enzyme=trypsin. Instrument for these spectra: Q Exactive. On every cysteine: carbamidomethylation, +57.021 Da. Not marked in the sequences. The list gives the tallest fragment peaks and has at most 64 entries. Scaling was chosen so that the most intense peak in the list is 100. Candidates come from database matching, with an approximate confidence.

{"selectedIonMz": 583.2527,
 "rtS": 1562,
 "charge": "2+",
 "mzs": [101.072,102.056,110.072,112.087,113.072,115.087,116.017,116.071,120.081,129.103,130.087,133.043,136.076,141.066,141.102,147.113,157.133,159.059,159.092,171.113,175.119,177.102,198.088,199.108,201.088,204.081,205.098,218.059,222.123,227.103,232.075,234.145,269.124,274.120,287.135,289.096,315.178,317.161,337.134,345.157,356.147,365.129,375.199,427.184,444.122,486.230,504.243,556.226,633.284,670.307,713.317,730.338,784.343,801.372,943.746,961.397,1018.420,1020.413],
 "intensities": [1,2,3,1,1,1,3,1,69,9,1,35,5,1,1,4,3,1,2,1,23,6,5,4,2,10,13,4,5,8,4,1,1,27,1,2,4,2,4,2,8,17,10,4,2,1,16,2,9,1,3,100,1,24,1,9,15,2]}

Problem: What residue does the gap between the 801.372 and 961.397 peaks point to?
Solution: Observed 160.025, residue mass 160.031, matched to cysteine (C) with carbamidomethylation.

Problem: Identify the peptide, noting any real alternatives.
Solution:
#1 FGCAPEEAER (99%)

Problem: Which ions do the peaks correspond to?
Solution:
102.056 immonium E
112.087 immonium R-17
120.081 immonium F
133.043 immonium C(cam)
175.119 y1
177.102 a2
199.108 internal-PE-28
201.088 internal-EA
204.081 internal-CA-28
205.098 b2
218.059 internal-GC
227.103 internal-PE
232.075 internal-CA
287.135 y2-17
289.096 internal-GCA
337.134 a3
356.147 internal-PEE
365.129 b3
375.199 y3
427.184 internal-APEE
486.230 y4-18
504.243 y4
556.226 internal-PEEAE
633.284 y5
713.317 y6-17
730.338 y6
784.343 y7-17
801.372 y7
961.397 y8
1018.420 y9

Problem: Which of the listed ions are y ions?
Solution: y1, y3, y4, y5, y6, y7, y8 and y9.

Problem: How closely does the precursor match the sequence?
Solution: The m/z should be 583.2508 in theory, so the error is +3.3 ppm.